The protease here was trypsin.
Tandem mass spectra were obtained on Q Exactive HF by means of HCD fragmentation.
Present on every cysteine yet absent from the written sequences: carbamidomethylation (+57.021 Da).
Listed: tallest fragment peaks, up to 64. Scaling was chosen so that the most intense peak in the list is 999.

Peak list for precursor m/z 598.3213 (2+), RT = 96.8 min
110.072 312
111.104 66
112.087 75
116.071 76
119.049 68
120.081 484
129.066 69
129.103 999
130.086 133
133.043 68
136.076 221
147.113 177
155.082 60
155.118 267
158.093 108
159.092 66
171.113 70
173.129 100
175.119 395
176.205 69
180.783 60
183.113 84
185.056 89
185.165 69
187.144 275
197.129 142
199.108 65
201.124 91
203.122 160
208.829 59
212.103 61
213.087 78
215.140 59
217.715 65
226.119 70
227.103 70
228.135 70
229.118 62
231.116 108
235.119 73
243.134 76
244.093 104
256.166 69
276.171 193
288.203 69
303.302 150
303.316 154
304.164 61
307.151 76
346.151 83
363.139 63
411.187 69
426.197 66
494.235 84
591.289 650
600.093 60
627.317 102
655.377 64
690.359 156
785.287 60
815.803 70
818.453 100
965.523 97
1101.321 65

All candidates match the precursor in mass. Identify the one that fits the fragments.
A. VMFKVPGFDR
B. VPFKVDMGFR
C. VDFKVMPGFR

A
Series b and y, matched ions: 7 for A, 2 for B and 1 for C.

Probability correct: 99%
Ion assignments: imm R-NH3 at 112.087; imm F at 120.081; y1-NH3 at 158.093; y1 at 175.119; a2 at 203.122; b2 at 231.116; y4 at 494.235; y5 at 591.289; y6 at 690.359; y7 at 818.453; y8 at 965.523